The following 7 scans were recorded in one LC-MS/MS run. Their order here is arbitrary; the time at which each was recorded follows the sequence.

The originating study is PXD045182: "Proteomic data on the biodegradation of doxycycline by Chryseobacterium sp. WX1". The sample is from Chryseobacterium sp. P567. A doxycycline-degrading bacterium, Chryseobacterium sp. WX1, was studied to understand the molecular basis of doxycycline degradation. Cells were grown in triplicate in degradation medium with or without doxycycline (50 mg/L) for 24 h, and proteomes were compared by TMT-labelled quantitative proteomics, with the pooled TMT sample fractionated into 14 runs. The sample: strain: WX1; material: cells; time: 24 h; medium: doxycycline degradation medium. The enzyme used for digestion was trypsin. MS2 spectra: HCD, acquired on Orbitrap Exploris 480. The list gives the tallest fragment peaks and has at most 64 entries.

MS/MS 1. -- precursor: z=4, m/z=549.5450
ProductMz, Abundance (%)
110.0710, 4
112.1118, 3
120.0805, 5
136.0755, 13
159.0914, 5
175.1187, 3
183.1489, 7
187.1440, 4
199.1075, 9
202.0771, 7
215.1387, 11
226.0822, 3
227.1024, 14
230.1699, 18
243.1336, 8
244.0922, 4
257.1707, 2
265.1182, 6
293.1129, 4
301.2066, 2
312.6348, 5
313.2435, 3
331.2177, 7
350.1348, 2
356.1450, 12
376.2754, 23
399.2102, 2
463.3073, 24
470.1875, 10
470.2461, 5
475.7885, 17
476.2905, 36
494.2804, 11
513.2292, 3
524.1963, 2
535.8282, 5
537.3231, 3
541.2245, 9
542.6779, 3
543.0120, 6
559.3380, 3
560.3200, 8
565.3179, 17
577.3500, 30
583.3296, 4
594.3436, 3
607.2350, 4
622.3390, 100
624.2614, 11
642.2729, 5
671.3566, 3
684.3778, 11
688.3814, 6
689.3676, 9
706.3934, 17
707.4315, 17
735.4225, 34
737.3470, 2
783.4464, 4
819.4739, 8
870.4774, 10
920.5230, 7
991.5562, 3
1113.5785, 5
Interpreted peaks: 136.0755 imm Y, 187.1440 internal TL-28, 199.1075 internal PE-28, 215.1387 internal TL, 226.0822 internal EN-18, 227.1024 internal PE, 230.1699 whole tag, 243.1336 internal LE, 244.0922 internal EN, 331.2177 b1, 356.1450 internal PEE, 376.2754 y1, 463.3073 y2, 470.1875 internal PEEN, 494.2804 b2, 537.3231 a3, 541.2245 internal PEENA, 559.3380 y3-18, 560.3200 y3-17, 565.3179 b3, 577.3500 y3, 594.3436 a4, 622.3390 b4, 642.2729 internal PEENAT, 688.3814 y4-18, 689.3676 y4-17, 706.3934 y4, 707.4315 a5, 735.4225 b5, 819.4739 y5, 920.5230 y6, 991.5562 y7
Match: (tmt)-TYAGIPEENATLENSK(tmt)
Certainty: 99%
RT (min): 28.9

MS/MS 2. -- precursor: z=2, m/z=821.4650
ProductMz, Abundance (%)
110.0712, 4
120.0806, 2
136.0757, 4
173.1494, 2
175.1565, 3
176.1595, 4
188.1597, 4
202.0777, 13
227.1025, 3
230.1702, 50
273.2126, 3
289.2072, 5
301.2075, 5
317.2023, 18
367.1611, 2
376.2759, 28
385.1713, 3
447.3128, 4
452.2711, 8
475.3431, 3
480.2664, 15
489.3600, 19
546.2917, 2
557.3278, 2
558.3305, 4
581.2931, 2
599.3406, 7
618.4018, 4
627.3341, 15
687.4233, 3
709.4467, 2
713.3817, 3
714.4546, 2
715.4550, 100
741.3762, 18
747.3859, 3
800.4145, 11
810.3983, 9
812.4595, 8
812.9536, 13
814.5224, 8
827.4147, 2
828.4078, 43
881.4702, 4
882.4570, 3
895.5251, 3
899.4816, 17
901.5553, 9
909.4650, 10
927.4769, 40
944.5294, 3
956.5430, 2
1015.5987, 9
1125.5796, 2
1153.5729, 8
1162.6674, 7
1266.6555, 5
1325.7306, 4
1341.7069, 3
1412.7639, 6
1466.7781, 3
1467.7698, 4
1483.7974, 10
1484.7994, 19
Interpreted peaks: 120.0806 imm F, 136.0757 imm Y, 227.1025 internal PE, 230.1702 whole tag, 289.2072 a1, 317.2023 b1, 376.2759 y1, 452.2711 a2, 480.2664 b2, 489.3600 y2, 599.3406 a3, 618.4018 y3, 627.3341 b3, 713.3817 a4, 715.4550 y4, 741.3762 b4, 800.4145 a5, 810.3983 b5-18, 812.4595 precursor-18^2, 812.9536 precursor-17^2, 814.5224 y5, 828.4078 b5, 899.4816 a6, 901.5553 y6, 909.4650 b6-18, 927.4769 b6, 1015.5987 y7, 1125.5796 a8, 1153.5729 b8, 1162.6674 y8, 1266.6555 b9, 1325.7306 y9
Match: (tmt)-SYFNSVPELK(tmt)
Certainty: 99%
RT (min): 34.8

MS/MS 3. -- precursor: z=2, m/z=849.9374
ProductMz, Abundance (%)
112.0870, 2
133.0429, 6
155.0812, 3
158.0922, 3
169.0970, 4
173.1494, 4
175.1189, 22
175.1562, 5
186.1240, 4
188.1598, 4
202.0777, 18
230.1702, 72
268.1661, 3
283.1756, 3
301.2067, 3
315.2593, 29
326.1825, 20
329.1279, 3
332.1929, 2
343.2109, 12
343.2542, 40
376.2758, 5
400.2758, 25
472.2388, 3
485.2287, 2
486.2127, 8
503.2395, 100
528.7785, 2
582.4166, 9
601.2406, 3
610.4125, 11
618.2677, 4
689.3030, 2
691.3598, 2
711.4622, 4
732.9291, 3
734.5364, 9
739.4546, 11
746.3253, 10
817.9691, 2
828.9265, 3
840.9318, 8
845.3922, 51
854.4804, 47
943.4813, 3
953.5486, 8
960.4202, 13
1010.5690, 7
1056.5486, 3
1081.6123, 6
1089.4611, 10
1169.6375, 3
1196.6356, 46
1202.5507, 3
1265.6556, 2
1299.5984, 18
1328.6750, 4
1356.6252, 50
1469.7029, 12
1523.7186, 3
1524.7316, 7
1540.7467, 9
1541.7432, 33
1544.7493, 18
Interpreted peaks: 112.0870 imm R-17, 133.0429 imm C(cam), 155.0812 internal GP, 158.0922 y1-17, 169.0970 internal PA, 175.1189 y1, 230.1702 whole tag, 268.1661 internal GPI, 315.2593 a1, 326.1825 y3-17, 329.1279 internal C(cam)PA, 343.2109 y3, 343.2542 b1, 400.2758 b2, 485.2287 y4-18, 486.2127 y4-17, 503.2395 y4, 582.4166 a4, 601.2406 y5-17, 610.4125 b4, 618.2677 y5, 689.3030 y6, 711.4622 a5, 739.4546 b5, 746.3253 y7, 840.9318 precursor-18^2, 845.3922 y8, 854.4804 b6, 953.5486 b7, 960.4202 y9, 1010.5690 b8, 1081.6123 b9, 1089.4611 y10, 1196.6356 b10, 1202.5507 y11, 1299.5984 y12, 1356.6252 y13
Match: (tmt)-LGPIEDVGADC(cam)PAR
Certainty: 99%
RT (min): 30.0

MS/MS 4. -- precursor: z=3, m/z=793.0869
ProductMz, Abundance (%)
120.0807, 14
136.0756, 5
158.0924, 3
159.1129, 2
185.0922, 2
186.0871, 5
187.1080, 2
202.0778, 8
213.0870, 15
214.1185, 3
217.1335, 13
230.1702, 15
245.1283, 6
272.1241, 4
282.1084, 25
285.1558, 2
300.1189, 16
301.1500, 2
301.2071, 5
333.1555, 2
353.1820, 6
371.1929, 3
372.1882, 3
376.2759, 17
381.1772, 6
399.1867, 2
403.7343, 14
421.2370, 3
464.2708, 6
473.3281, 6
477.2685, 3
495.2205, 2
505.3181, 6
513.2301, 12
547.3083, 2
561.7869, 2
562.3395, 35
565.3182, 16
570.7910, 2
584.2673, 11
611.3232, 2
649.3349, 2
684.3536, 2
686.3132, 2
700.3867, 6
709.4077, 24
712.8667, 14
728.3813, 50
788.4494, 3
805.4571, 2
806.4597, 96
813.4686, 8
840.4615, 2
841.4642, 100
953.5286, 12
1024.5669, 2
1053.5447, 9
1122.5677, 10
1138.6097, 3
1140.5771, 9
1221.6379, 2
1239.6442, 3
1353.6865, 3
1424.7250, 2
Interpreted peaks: 120.0807 imm F, 136.0756 imm Y, 158.0924 internal NA-28, 159.1129 internal SV-28, 185.0922 internal PD-28, 186.0871 internal NA, 187.1080 internal SV, 213.0870 internal PD, 214.1185 internal VN, 217.1335 internal FP-28, 230.1702 whole tag, 245.1283 internal FP, 282.1084 internal PDS-18, 285.1558 internal VNA, 300.1189 internal PDS, 301.1500 internal SVN, 301.2071 b1, 333.1555 internal NAF, 372.1882 internal SVNA, 376.2759 y1, 399.1867 internal PDSV, 403.7343 y5^2, 464.2708 b2, 477.2685 y6^2, 505.3181 y2, 513.2301 internal PDSVN, 547.3083 b3-18, 562.3395 y3, 565.3182 b3, 584.2673 internal PDSVNA, 700.3867 a4, 709.4077 y4, 728.3813 b4, 788.4494 y5-18, 806.4597 y5, 813.4686 a5, 841.4642 b5, 953.5286 y6, 1024.5669 y7, 1053.5447 b7, 1122.5677 b8-18, 1138.6097 y8, 1140.5771 b8, 1221.6379 b9-18, 1239.6442 b9, 1353.6865 b10, 1424.7250 b11
Match: (tmt)-AYTYLPDSVNAFPFGEK(tmt)
Certainty: 99%
RT (min): 41.6

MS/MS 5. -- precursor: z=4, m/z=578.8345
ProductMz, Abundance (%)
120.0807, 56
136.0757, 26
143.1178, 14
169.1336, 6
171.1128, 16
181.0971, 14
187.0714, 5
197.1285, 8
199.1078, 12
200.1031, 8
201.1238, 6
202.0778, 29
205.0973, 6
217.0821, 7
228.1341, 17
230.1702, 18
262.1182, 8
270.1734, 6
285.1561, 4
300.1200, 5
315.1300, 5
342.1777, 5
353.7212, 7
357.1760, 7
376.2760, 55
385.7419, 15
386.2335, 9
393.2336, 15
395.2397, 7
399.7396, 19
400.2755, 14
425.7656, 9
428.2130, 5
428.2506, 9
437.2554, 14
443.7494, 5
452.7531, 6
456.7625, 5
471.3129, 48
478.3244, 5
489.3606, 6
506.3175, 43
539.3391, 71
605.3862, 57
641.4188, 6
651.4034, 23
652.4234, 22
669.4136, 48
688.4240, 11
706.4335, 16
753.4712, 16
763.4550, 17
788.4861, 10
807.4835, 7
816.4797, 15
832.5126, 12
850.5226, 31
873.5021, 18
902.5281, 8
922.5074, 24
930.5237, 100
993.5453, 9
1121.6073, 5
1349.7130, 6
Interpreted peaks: 136.0757 imm Y, 230.1702 whole tag, 270.1734 y2^2, 315.1300 internal DAQ, 357.1760 internal QLD, 376.2760 y1, 393.2336 b1, 425.7656 y5^2, 428.2130 internal DAQL, 478.3244 a2, 506.3175 b2, 539.3391 y2, 605.3862 b3, 652.4234 y3, 688.4240 b4-18, 706.4335 b4, 753.4712 y4, 807.4835 b5, 832.5126 y5-18, 850.5226 y5, 922.5074 b6, 993.5453 b7, 1121.6073 b8, 1349.7130 b10
Match: (tmt)-YIVTTDAQLDIPTLYK(tmt)
Certainty: 99%
RT (min): 41.9

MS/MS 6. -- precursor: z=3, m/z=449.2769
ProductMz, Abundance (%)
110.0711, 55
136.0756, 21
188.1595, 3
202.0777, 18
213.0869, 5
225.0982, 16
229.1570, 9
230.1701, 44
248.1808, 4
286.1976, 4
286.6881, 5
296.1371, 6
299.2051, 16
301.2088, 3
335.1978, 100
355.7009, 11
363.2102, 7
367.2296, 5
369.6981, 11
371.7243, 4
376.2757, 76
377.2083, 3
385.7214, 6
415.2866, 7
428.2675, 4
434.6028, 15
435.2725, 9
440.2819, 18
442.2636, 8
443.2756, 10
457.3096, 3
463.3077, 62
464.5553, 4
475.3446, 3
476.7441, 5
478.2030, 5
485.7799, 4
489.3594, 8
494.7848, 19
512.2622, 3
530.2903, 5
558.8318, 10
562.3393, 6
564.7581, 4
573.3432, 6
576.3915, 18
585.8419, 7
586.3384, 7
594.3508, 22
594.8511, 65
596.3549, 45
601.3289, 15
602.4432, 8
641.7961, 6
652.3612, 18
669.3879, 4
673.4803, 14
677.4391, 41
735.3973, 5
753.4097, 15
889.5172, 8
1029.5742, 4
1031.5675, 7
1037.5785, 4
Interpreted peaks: 213.0869 internal PD, 229.1570 b2^2, 230.1701 whole tag, 301.2088 b1, 335.1978 b4^2, 376.2757 y1, 377.2083 b5-17^2, 385.7214 b5^2, 440.2819 b2-17, 442.2636 b6^2, 443.2756 precursor-18^3, 457.3096 b2, 463.3077 y2, 485.7799 b7^2, 576.3915 y3, 652.3612 b4-17, 669.3879 b4, 677.4391 y4, 753.4097 b5-17, 889.5172 y6
Match: (tmt)-ARPDTLSK(tmt)
Certainty: 99%
RT (min): 16.3

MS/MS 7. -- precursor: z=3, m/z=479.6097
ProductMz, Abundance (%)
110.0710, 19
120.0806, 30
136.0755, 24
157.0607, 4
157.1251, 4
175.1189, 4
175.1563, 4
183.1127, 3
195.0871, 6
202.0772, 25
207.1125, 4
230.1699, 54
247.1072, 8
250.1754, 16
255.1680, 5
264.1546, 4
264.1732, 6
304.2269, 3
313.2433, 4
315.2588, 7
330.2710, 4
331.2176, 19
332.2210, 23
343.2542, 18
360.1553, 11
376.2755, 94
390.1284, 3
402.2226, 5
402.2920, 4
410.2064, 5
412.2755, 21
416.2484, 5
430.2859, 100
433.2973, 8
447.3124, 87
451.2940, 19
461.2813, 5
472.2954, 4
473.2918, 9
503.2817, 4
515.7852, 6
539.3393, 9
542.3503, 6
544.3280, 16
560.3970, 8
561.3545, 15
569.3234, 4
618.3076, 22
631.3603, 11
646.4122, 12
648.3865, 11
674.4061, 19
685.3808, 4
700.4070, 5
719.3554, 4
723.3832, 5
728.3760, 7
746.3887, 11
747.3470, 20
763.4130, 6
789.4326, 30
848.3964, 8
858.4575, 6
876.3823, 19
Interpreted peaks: 120.0806 imm F, 230.1699 whole tag, 315.2588 a1, 343.2542 b1, 360.1553 internal PFD, 376.2755 y1, 402.2920 a2, 412.2755 b2-18, 430.2859 b2, 447.3124 y2, 544.3280 y3-17, 561.3545 y3, 631.3603 y4-17, 646.4122 a4, 648.3865 y4, 674.4061 b4, 746.3887 y5-17, 763.4130 y5, 789.4326 b5, 858.4575 b6-18
Match: (tmt)-ISPFDSNAK(tmt)
Certainty: 99%
RT (min): 28.9